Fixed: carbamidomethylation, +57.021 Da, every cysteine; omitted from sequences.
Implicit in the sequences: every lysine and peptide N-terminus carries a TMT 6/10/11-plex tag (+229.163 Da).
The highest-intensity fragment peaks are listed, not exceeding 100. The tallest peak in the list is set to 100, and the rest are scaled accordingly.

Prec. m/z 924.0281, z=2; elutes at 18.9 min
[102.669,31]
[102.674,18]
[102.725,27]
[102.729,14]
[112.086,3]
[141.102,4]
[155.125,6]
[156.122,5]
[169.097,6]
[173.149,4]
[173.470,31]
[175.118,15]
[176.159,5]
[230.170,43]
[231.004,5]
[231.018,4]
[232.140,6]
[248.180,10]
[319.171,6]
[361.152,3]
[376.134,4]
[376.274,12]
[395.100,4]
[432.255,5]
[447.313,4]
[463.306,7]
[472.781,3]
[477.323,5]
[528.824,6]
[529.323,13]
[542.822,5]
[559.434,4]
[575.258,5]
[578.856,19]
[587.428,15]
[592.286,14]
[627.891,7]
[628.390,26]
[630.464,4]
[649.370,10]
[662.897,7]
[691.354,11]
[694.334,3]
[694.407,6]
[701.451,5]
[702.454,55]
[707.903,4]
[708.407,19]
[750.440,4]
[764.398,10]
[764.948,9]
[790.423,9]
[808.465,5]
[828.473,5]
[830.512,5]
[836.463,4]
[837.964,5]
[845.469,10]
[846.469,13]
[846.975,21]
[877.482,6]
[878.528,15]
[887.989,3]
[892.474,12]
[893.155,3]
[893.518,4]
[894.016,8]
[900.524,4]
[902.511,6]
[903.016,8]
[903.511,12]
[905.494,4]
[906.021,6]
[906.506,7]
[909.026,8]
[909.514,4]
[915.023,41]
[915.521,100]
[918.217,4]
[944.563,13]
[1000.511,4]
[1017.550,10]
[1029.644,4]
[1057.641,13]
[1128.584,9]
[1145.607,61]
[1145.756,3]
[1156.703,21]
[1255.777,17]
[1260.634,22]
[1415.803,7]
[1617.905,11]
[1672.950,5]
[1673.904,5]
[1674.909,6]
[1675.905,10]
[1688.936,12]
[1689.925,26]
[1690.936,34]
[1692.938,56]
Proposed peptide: KDQNIVVCLSGR
Confidence in the match: 99%
Could also be: -
Calculated monoisotopic mass: 1846.0500 Da
Precursor error: -4.5 ppm
Explained intensity: 50%
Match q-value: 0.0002
From protein: Tryptophan synthase (CTHT_0000630, G0RYU7)
Protein positions: 668-679
Order not shown by the fragments: none
Peak identities: [(112.086, "imm R-NH3"), (175.118, "y1"), (230.170, "intact tag"), (232.140, "y2"), (319.171, "y3"), (361.152, "CLS internal"), (432.255, "y4"), (559.434, "a1"), (575.258, "y5-NH3"), (578.856, "b6²⁺"), (587.428, "b1"), (592.286, "y5"), (628.390, "b7²⁺"), (691.354, "y6"), (702.454, "b2"), (708.407, "b8²⁺"), (764.948, "b9²⁺"), (790.423, "y7"), (808.465, "b10²⁺"), (830.512, "b3"), (903.511, "y8"), (915.023, "prec-H2O²⁺"), (915.521, "prec-NH3²⁺"), (944.563, "b4"), (1017.550, "y9"), (1029.644, "a5"), (1057.641, "b5"), (1128.584, "y10-NH3"), (1145.607, "y10"), (1156.703, "b6"), (1255.777, "b7"), (1260.634, "y11"), (1415.803, "b8"), (1672.950, "b11")]

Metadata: Taxonomy: Thermochaetoides thermophila. Conditions of this sample: strain: CGMCC 3.17990; material: mycelium; medium: CCM medium; time: 3 days growth; temperature: 30, 50 and 55 °C mixed in one TMT set; fraction: 3. Digestion: trypsin. Instrument: Q Exactive Plus; fragmentation: HCD.